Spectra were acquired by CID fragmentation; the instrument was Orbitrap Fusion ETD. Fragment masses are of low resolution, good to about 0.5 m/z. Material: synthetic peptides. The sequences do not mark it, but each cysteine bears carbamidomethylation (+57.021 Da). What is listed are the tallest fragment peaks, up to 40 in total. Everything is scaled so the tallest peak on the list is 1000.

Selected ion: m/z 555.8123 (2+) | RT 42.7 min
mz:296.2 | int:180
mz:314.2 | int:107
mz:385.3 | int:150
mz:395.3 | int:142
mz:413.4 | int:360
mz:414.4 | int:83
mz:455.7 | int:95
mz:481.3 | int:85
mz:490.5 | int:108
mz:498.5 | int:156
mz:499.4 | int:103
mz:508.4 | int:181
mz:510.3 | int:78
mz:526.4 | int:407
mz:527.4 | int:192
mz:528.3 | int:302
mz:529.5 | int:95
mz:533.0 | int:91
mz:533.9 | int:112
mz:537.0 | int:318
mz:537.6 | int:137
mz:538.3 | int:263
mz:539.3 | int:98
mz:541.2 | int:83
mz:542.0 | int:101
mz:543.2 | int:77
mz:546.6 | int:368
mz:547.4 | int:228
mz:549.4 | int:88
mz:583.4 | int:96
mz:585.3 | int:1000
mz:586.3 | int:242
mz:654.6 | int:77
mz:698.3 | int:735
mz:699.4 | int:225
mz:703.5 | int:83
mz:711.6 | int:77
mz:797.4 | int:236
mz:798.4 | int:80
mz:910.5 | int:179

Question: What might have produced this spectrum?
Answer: ISLVLGGDHSL
Probability correct: 99%
Alternatives: none found

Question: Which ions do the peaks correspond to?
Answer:
y(5): 528.3
y(6) +G: 585.3
y(7) +L: 698.3
y(8) +V: 797.4
y(9) +L: 910.5
b(3) +ISL: 314.2
b(4) +V: 413.4
b(5) +L: 526.4
b(6) +G: 583.4
y(5)-H2O: 510.3
b(3)-H2O: 296.2
b(4)-H2O: 395.3
b(5)-H2O: 508.4
a(4): 385.3
b(10)^2+ or y(10)-H2O^2+: 490.5
precursor-H2O^2+: 546.6
b(4) 13C: 414.4
b(5) 13C: 527.4
y(5) 13C: 529.5
y(6) 13C: 586.3
y(7) 13C: 699.4
y(8) 13C: 798.4

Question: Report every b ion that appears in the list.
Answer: b3, b4, b5 and b6.

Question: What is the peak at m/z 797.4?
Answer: The identity of the m/z 797.4 peak is y(8): the last 8 residues (VLGGDHSL), charge 1+.